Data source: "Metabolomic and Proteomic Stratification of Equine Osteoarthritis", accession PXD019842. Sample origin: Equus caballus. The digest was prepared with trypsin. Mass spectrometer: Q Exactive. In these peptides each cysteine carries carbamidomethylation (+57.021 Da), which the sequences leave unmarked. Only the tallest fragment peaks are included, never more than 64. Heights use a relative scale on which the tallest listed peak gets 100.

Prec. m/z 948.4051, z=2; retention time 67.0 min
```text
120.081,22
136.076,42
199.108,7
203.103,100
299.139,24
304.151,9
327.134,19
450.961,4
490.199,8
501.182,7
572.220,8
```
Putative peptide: YYYYYCNQNFLTPS
Conf.: high, 85%
Also possible: none found
PTMs: only the fixed ones; Chemical formula: C90H114N18O26S; Monoisotopic mass: 1894.7872 Da; Explained intensity: 92%; Backbone bonds with an ion: 4 of 13; From protein: Complement factor H (CFH, F7E3H8); Species: Equus caballus; Precursor neutral mass: 1894.796 Da; Order taken from the database: Y4-L11, P13-S14
Peak identities: y2 = 203.103; imm Y = 136.076; a2 = 299.139; imm F = 120.081; b2 = 327.134; y3 = 304.151; b3 = 490.199; internal-TP = 199.108